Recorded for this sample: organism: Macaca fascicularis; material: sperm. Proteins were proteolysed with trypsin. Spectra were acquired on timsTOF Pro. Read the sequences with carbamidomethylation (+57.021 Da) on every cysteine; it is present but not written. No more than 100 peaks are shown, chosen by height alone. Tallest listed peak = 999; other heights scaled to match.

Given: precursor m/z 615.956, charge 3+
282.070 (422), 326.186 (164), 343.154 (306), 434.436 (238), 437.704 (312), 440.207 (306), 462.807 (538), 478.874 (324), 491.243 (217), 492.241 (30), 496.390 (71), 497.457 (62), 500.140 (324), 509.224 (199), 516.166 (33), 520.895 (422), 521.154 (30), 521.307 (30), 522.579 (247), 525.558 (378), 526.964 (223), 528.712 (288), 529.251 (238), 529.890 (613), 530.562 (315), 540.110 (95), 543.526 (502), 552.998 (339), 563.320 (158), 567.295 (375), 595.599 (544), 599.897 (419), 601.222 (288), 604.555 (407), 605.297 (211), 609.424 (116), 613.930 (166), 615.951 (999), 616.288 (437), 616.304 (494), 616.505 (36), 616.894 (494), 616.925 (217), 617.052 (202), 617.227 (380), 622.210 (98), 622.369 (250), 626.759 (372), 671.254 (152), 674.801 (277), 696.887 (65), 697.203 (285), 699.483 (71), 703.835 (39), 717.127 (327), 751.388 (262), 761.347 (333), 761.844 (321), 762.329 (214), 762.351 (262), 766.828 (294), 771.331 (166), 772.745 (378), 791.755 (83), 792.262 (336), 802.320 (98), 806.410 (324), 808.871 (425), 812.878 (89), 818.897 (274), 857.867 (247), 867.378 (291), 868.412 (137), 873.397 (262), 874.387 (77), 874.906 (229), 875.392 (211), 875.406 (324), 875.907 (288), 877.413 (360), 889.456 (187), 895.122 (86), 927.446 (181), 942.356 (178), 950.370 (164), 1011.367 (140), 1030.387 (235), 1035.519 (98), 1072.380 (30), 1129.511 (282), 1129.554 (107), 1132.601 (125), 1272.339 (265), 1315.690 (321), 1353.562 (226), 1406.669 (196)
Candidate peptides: {"PNLDNCPFHEQPHLK": "very low"}
Measured neutral mass: 1844.846 Da
Peak assignments:
y5 622.37
y8 +FHE 1035.52
y9 +P 1132.60
y11 +NC 1406.67
y11^2 703.84
y12^2 +D 761.35
y14^2 +NL 874.91
b4 440.21
y13-18^2 808.87
y12^2 isotope 761.84
y12^2 2nd isotope 762.35
y14^2 isotope 875.41
y14^2 2nd isotope 875.91